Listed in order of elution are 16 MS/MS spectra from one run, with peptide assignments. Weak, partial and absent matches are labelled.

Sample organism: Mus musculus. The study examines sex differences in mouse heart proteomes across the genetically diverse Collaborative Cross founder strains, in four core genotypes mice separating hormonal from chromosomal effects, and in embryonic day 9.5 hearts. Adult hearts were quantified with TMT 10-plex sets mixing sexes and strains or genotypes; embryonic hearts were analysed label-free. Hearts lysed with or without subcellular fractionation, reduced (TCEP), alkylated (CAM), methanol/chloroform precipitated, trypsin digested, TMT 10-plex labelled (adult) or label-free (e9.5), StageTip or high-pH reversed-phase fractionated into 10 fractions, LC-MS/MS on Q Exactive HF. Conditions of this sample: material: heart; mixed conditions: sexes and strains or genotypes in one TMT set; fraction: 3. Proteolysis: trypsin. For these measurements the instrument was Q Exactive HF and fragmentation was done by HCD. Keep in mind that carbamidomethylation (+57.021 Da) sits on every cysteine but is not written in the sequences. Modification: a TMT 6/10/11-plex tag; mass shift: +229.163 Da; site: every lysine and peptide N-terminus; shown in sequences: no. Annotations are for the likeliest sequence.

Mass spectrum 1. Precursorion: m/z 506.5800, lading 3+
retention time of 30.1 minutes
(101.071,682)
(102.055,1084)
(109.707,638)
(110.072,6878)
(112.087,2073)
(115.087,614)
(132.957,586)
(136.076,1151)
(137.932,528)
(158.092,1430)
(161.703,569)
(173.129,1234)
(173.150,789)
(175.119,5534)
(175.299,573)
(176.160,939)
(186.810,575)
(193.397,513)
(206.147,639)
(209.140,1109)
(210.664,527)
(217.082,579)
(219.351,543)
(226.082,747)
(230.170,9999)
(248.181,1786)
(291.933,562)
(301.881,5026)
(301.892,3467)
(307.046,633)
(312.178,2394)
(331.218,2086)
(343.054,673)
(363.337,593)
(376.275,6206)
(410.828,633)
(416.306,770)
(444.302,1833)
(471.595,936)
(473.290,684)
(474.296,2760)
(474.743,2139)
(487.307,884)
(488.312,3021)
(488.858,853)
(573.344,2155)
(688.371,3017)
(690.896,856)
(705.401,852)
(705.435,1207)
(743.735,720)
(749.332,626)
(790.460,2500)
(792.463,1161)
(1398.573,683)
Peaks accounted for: {"y1 +R": 175.119, "y2 +H": 312.178, "b1 +T": 331.218, "b2 +L": 444.302, "b3 +E": 573.344, "b4 +D": 688.371, "y1-NH3": 158.092, "a2": 416.306, "immonium Q": 101.071, "immonium E": 102.055, "immonium H": 110.072, "immonium R-NH3": 112.087, "tag ion": 230.170}
Leading candidate: TLEDQM(+15.99)NEHR, 80%
Measured neutral mass: 1516.718 Da

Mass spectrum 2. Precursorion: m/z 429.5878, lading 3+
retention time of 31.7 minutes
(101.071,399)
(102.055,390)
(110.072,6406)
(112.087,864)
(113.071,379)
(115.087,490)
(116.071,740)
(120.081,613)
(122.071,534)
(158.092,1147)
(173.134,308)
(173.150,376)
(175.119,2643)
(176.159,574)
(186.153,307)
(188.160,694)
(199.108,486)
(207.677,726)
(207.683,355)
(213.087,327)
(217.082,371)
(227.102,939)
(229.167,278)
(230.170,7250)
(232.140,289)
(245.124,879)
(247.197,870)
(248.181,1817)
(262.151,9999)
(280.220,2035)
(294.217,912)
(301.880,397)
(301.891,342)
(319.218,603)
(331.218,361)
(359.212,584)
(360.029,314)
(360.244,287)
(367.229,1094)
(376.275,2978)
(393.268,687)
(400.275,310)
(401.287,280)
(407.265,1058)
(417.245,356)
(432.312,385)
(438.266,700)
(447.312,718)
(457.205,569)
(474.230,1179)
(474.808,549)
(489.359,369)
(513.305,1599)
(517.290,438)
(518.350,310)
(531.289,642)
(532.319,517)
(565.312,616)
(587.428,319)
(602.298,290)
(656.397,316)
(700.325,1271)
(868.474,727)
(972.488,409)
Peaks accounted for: {"y1 +R": 175.119, "y2 +S": 262.151, "y4 +PD": 474.230, "y6 +PE": 700.325, "b1 +K": 587.428, "b1^2": 294.217, "b3^2 +PE": 407.265, "b5^2 +PD": 513.305, "y1-NH3": 158.092, "y2-NH3": 245.124, "y4-NH3": 457.205, "immonium E": 102.055, "immonium R-NH3": 112.087, "tag ion": 230.170}
Leading candidate: KPEPDSR, 40%
Measured neutral mass: 1285.742 Da

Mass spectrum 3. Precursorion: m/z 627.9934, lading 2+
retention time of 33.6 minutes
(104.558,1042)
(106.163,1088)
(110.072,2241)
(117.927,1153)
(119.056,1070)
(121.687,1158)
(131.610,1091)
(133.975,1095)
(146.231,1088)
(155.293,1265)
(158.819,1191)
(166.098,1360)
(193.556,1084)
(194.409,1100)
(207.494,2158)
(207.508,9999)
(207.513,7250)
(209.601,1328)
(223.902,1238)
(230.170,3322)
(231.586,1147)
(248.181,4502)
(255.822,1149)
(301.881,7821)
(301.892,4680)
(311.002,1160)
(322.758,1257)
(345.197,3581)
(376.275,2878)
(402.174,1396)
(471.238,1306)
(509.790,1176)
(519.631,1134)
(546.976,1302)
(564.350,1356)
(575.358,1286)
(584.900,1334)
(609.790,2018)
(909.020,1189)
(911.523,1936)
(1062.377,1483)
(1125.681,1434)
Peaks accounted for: no assignments
Leading candidate: no peptide assigned
Measured neutral mass: 1253.972 Da

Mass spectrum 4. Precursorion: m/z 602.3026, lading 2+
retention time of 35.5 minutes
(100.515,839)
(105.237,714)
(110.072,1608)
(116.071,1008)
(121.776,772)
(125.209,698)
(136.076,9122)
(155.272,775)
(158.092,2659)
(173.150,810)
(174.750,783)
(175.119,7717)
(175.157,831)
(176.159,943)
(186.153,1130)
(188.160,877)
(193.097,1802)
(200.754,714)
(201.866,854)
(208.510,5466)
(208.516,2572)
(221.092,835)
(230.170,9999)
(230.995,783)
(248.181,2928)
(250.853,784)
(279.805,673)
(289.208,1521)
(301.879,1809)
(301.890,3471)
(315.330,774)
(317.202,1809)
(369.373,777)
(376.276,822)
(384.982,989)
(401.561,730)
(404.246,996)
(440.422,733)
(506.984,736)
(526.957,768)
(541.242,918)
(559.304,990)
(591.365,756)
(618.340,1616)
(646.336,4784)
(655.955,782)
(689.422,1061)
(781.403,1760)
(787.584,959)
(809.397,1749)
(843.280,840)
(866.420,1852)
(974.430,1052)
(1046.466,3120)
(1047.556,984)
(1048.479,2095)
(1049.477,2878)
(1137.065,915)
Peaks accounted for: {"y1 +R": 175.119, "b1 +S": 317.202, "b4 +QGG": 559.304, "b5 +S": 646.336, "b6 +Y": 809.397, "b7 +G": 866.420, "y1-NH3": 158.092, "y4-NH3": 541.242, "a1": 289.208, "a5": 618.340, "a6": 781.403, "immonium Y": 136.076, "tag ion": 230.170}
Leading candidate: SQGGSYGYR, 80%
Measured neutral mass: 1202.591 Da

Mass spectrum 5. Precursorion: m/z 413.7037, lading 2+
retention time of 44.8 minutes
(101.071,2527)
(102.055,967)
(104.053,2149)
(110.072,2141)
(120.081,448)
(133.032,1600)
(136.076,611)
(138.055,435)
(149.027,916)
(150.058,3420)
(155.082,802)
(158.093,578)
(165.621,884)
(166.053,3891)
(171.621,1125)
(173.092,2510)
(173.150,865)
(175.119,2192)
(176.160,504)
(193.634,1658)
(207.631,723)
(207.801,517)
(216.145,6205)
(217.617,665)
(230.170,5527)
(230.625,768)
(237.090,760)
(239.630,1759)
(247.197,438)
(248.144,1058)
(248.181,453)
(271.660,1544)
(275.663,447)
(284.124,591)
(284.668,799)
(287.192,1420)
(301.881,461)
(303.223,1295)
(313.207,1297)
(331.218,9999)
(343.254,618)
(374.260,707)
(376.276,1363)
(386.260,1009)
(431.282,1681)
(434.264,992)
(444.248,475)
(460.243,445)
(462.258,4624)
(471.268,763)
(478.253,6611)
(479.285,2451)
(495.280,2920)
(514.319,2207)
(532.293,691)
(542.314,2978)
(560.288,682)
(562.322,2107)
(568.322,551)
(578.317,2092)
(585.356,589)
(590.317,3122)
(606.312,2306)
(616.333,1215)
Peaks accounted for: no assignments
Leading candidate: unassigned
Measured neutral mass: 825.393 Da

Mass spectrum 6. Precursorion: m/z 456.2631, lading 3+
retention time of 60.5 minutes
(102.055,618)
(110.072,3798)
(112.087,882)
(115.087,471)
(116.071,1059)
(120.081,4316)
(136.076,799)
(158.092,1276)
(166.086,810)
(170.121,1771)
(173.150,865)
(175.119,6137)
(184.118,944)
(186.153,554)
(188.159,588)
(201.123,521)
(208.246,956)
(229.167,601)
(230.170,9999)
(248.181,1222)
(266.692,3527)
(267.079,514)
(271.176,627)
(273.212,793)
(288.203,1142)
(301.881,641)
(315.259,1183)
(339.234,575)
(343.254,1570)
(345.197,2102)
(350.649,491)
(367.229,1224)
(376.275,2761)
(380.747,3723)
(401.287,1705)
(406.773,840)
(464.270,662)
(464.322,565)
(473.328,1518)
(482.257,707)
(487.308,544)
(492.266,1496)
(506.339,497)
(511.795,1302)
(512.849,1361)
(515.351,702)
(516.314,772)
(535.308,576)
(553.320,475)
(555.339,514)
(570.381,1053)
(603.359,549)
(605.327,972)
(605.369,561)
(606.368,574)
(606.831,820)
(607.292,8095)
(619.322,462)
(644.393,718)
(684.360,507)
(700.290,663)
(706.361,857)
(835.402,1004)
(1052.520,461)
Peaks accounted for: {"y1 +R": 175.119, "y2^2 +K": 266.692, "y4^2 +VE": 380.747, "y6^2 +FD": 511.795, "b1 +D": 345.197, "b2 +F": 492.266, "b3 +D": 607.292, "b4 +V": 706.361, "b5 +E": 835.402, "y1-NH3": 158.092, "y2-NH3": 515.351, "y3-NH3": 644.393, "a2": 464.270, "immonium E": 102.055, "immonium R-NH3": 112.087, "immonium F": 120.081, "tag ion": 230.170}
Leading candidate: DFDVEKR, 90%
Chemical formula: C55[13C]8H101N13[15N]2O18
Calculated monoisotopic mass: 1365.7658 Da
Intensity explained: 52%
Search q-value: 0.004
Measured neutral mass: 1365.767 Da
Order taken from the database: none

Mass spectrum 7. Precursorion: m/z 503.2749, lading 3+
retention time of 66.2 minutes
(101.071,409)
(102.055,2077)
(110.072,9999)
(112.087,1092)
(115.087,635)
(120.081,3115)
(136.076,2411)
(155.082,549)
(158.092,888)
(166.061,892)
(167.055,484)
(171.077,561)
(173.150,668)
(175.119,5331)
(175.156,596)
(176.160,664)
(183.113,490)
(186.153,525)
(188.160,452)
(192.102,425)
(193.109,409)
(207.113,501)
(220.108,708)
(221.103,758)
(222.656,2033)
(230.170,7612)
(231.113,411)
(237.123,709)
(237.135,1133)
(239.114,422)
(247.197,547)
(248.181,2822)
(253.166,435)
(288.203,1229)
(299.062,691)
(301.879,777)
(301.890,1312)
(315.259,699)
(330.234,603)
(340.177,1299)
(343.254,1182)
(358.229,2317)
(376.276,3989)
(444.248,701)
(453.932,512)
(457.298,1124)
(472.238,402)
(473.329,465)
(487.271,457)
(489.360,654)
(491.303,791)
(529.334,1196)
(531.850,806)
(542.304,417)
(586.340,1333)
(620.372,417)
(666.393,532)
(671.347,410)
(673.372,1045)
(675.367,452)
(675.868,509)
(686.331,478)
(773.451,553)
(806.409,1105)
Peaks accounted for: {"y1 +R": 175.119, "y3^2 +LR": 222.656, "b1 +Q": 358.229, "b2 +V": 457.298, "b3 +E": 586.340, "b4 +S": 673.372, "y1-NH3": 158.092, "y4-NH3": 542.304, "y5-NH3": 671.347, "a1": 330.234, "immonium Q": 101.071, "immonium E": 102.055, "immonium R-NH3": 112.087, "immonium F": 120.081, "tag ion": 230.170}
Leading candidate: QVESFEDLRR, 75%
Measured neutral mass: 1506.803 Da

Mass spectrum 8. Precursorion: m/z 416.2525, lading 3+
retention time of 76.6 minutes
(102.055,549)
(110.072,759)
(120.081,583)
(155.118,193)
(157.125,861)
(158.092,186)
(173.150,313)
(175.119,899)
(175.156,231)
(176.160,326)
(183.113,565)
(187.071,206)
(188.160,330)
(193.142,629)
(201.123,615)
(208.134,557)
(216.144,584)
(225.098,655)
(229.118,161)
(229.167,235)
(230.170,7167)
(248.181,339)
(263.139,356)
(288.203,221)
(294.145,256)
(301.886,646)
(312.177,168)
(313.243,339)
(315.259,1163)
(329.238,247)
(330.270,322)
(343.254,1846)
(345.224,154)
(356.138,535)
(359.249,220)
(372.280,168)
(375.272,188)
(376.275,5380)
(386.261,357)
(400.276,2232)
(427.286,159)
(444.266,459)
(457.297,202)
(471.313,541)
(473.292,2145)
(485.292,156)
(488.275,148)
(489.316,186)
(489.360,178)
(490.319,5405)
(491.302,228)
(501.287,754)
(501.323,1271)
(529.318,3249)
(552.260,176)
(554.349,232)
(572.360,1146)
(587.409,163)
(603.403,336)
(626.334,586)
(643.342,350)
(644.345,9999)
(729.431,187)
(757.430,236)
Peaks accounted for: {"y1 +K": 376.275, "y2 +N": 490.319, "y3 +L": 603.403, "b1 +L": 343.254, "b2 +G": 400.276, "b3 +E": 529.318, "b4 +D": 644.345, "b5 +L": 757.430, "y1-NH3": 359.249, "y2-NH3": 473.292, "b4-H2O": 626.334, "a1": 315.259, "a2": 372.280, "a3": 501.323, "a5": 729.431, "int. GE": 187.071, "int. DL-CO": 201.123, "int. DL": 229.118, "immonium E": 102.055, "tag ion": 230.170}
Leading candidate: LGEDLNK, 85%
Chemical formula: C49[13C]8H97N11[15N]2O17
Calculated monoisotopic mass: 1245.7334 Da
Intensity explained: 72%
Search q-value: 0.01
Measured neutral mass: 1245.736 Da
Order taken from the database: none

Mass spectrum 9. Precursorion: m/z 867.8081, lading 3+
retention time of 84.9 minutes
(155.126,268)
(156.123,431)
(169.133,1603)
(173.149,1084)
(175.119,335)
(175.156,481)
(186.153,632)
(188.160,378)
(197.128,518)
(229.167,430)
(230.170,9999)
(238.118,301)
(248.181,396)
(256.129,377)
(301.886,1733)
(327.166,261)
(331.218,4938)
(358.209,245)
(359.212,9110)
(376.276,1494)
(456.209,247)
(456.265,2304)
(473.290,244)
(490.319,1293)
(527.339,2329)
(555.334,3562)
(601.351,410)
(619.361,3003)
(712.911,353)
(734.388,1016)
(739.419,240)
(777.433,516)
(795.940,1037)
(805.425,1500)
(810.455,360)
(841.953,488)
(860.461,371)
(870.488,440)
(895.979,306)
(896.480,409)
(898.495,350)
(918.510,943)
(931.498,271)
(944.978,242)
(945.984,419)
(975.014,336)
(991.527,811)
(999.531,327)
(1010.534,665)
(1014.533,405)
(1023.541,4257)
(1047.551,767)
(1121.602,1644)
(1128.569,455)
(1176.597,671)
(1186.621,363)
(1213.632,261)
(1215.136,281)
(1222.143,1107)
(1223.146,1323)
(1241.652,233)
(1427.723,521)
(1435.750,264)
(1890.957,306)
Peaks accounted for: no assignments
Leading candidate: no peptide assigned
Measured neutral mass: 2600.402 Da

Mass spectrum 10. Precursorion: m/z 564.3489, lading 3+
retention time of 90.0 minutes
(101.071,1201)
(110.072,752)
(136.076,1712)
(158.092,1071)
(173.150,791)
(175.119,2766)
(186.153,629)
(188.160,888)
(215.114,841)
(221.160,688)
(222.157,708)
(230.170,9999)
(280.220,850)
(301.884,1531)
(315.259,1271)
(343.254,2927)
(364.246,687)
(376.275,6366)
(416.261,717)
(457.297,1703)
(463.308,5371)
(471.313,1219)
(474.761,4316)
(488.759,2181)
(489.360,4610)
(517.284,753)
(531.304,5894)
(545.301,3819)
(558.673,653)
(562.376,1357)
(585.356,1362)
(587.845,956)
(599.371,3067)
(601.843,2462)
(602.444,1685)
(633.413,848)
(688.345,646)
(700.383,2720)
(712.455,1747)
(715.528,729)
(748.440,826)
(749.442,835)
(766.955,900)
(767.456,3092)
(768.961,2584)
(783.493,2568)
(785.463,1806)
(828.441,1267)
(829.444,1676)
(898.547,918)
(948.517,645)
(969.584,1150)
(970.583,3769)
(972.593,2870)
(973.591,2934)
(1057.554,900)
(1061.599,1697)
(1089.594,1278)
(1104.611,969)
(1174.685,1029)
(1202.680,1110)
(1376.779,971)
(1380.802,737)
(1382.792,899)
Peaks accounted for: {"y1 +K": 376.275, "y2 +I": 489.360, "y8": 1104.611, "b7": 1202.680, "b7^2": 601.843, "a7": 1174.685, "precursor-NH3^3": 558.673, "tag ion": 230.170}
Leading candidate: KADLNSDIK, 55% or LQFERADLLK, 15%
Measured neutral mass: 1690.025 Da
Another precursor seems to contribute: LNQDQLDAVSK [z=3] - b2 457.297, y2 463.308, y3 562.376, b3 585.356, y4 633.413, b4 700.383, y5 748.440, b5 828.441

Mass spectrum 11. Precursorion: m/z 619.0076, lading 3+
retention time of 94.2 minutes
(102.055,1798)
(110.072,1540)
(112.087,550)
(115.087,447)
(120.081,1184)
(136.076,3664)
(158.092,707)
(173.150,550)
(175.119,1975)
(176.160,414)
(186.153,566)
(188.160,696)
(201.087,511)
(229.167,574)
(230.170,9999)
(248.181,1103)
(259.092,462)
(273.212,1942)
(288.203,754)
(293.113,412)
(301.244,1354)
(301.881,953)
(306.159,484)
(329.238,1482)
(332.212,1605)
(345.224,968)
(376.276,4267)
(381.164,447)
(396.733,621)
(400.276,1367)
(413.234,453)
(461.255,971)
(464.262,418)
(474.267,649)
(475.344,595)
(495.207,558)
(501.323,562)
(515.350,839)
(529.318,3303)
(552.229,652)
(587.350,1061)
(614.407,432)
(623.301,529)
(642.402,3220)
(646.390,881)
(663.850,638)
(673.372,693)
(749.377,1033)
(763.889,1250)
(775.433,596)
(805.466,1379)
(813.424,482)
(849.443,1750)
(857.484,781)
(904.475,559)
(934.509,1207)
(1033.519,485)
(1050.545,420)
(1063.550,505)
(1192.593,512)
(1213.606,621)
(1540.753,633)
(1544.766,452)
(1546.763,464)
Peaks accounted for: no assignments
Leading candidate: no peptide assigned
Measured neutral mass: 1854.001 Da

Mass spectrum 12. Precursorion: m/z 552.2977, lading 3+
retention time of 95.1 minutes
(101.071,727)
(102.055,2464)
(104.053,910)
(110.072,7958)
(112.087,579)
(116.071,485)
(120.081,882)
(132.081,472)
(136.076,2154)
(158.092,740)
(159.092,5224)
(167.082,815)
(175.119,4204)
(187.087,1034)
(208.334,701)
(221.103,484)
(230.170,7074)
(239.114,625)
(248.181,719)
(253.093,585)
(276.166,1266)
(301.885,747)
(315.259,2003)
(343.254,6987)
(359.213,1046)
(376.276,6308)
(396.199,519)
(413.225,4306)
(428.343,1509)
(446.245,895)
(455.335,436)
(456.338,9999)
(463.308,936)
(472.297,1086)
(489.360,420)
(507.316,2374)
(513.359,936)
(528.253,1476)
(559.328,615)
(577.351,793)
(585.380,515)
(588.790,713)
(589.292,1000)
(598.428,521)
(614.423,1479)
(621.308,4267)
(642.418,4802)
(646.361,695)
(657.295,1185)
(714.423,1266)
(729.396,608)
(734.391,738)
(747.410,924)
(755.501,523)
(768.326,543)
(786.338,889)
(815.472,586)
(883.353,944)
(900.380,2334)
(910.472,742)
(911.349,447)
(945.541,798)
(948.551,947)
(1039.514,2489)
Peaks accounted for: no assignments
Leading candidate: none found
Measured neutral mass: 1653.871 Da
A peptide near this m/z would explain some peaks: ESLSTYEHYASAEMK [z=4] - y1 376.276, b2 446.245, y2 507.316, b3 559.328, b4 646.361, b5 747.410, b6 910.472, b7 1039.514

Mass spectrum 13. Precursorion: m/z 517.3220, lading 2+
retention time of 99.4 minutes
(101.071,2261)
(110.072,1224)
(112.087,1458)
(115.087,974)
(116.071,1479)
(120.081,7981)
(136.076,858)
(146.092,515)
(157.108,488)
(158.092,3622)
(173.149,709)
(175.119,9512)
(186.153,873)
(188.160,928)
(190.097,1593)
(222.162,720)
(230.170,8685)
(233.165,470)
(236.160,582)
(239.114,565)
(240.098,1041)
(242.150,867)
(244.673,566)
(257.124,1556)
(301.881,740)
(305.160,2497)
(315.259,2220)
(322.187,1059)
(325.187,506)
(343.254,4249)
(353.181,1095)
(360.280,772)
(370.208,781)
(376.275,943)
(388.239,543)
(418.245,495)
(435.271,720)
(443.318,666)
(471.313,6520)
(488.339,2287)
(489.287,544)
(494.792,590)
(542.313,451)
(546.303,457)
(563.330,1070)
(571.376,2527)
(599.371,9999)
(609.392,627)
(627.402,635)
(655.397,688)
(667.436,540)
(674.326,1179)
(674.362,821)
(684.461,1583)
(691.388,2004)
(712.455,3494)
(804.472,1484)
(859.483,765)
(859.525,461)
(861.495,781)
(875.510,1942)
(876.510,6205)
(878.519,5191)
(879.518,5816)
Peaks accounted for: no assignments
Leading candidate: unidentified
Measured neutral mass: 1032.629 Da

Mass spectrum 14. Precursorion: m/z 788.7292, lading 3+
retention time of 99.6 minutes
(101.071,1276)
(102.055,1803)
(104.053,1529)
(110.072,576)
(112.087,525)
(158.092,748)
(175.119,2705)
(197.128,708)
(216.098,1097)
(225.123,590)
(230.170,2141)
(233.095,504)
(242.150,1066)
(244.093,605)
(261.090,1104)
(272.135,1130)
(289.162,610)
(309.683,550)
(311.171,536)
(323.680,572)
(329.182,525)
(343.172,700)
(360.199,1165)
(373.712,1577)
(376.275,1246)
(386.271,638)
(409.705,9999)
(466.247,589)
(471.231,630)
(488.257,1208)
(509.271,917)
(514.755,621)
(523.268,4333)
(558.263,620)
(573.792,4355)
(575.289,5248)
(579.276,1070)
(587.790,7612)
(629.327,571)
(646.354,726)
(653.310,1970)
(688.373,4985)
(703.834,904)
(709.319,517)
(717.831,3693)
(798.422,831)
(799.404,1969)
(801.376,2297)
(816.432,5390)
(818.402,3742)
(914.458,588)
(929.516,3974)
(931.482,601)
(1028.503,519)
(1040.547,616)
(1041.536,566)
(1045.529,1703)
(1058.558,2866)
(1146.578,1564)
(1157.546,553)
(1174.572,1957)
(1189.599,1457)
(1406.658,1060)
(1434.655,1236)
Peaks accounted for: no assignments
Leading candidate: unidentified
Measured neutral mass: 2363.166 Da

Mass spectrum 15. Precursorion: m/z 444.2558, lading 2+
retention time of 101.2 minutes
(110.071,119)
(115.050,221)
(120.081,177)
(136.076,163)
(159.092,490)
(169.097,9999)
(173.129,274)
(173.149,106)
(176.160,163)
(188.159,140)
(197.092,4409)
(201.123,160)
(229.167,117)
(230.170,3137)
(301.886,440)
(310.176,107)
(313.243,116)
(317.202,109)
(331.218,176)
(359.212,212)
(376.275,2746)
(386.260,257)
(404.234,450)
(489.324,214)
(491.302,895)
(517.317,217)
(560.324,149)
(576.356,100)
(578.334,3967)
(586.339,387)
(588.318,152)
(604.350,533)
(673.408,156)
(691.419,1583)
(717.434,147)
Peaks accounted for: no assignments
Leading candidate: unidentified
Measured neutral mass: 886.497 Da

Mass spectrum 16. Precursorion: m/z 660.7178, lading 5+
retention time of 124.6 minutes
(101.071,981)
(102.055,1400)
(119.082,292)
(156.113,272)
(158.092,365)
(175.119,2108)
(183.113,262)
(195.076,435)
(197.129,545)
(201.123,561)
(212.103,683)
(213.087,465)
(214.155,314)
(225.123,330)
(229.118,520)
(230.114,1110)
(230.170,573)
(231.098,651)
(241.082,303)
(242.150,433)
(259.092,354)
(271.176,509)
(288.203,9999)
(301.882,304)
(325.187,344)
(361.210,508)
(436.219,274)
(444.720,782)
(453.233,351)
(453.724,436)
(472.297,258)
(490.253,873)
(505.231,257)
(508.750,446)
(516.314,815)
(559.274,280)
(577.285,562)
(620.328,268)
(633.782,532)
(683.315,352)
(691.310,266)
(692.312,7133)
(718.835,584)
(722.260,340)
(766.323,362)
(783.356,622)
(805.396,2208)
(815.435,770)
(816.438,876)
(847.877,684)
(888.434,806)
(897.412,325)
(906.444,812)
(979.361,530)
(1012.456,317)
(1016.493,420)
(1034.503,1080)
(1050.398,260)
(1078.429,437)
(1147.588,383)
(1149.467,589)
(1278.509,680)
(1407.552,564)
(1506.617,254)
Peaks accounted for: no assignments
Leading candidate: not identified
Measured neutral mass: 3298.553 Da